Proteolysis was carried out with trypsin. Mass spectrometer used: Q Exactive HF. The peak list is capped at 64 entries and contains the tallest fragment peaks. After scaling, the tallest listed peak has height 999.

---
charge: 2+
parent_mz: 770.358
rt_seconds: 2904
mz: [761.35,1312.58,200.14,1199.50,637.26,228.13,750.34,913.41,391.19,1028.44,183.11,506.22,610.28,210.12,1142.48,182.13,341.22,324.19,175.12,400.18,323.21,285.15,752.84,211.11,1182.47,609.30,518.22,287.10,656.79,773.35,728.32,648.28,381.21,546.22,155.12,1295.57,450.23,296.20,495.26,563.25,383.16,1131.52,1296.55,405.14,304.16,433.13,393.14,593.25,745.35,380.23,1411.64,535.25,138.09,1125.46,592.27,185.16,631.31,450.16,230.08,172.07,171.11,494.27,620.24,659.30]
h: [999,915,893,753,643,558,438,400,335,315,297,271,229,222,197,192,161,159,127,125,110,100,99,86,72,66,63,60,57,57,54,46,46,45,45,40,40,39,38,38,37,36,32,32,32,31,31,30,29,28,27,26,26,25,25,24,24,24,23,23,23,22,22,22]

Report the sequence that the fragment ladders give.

Precursor record: m/z 770.358 | charge 2+ | neutral mass 1538.701 Da.

We read the y series from the C-terminus, starting from water plus a proton (19.018):
y1 175.12: +156.10 = R
y2 304.16: +129.04 = E
y3 391.19: +87.03 = S
y4 506.22: +115.03 = D
y5 637.26: +131.04 = M
y6 750.34: +113.08 = L/I
y7 913.41: +163.07 = Y
y8 1028.44: +115.03 = D
y9 1142.48: +114.04 = N
y10 1199.50: +57.02 = G
y11 1312.58: +113.08 = L/I
y12 1411.64: +99.06 = V
Last y ion to whole peptide (MH+): 128.07 = Q

b series from the N-terminal end, starting value H+ (1.007):
b2 228.13: +227.12 = possibly A + R, or L/I + N, or Q + V
b3 341.22: +113.09 = L/I

The peptide that matches is QVLGNDYIMDSER, with a calculated mass of 1538.704 Da. The mass differences alone cannot distinguish L from I.

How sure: 99%
Interpreted peaks: 175.12 [y1] | 304.16 [y2] | 391.19 [y3] | 506.22 [y4] | 637.26 [y5] | 750.34 [y6] | 913.41 [y7] | 1028.44 [y8] | 1142.48 [y9] | 1199.50 [y10] | 1312.58 [y11] | 656.79 [y11++] | 1411.64 [y12] | 228.13 [b2] | 341.22 [b3] | 1125.46 [y9-NH3] | 1182.47 [y10-NH3] | 648.28 [y11-NH3++] | 210.12 [b2-H2O] | 211.11 [b2-NH3] | 323.21 [b3-H2O] | 324.19 [b3-NH3] | 380.23 [b4-H2O] | 381.21 [b4-NH3] | 494.27 [b5-H2O] | 495.26 [b5-NH3] | 609.30 [b6-H2O] | 610.28 [b6-NH3] | 773.35 [b7-NH3] | 1131.52 [b10-H2O] | 200.14 [a2] | 761.35 [precursor-H2O++] | 171.11 [LG internal] | 172.07 [GN internal] | 230.08 [ND internal] | 285.15 [LGN internal] | 287.10 [GND internal] | 393.14 [NDY internal] | 400.18 [LGND internal] | 450.16 [GNDY internal]